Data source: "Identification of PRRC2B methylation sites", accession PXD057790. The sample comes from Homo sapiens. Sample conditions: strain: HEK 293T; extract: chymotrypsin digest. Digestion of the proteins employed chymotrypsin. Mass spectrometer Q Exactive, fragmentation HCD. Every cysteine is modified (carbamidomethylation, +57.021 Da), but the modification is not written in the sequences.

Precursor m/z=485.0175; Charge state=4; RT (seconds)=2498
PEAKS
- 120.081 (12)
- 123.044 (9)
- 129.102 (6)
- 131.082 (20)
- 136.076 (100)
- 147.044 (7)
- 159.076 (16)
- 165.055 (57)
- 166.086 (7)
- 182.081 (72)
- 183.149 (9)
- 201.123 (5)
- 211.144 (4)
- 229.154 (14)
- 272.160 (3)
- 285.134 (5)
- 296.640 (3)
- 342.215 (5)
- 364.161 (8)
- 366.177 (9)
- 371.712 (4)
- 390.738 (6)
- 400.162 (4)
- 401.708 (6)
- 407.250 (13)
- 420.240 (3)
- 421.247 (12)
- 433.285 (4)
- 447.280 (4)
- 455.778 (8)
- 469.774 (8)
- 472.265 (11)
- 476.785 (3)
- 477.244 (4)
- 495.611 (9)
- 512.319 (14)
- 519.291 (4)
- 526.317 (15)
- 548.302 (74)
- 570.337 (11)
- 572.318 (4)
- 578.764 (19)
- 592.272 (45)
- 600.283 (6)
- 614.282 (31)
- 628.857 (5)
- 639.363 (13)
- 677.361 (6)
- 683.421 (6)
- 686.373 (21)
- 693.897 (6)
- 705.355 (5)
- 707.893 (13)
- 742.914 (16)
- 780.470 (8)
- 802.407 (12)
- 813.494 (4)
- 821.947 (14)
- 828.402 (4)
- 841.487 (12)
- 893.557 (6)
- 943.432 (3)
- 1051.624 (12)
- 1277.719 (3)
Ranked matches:
1. SAIGKREVPIPEHIDIY - 99%
Mods: none
Formula: C88H141N23O26
Share of listed intensity explained: 57%
Bond coverage: 10 of 16
Taxon: Homo sapiens
What each peak is:
131.082	a2
136.076	Y immonium
159.076	b2
182.081	y1
183.149	PI-28 internal
211.144	PI internal
272.160	b3
364.161	PEH internal
366.177	HID internal
371.712	b7^2
421.247	b8^2
469.774	b9^2
472.265	b13^3
477.244	IPEH internal
526.317	b10^2
548.302	b15^3
592.272	PEHID internal
639.363	b12^2
705.355	PEHIDI internal
707.893	b13^2
813.494	a8
821.947	b15^2
841.487	b8
1051.624	b10
1277.719	b12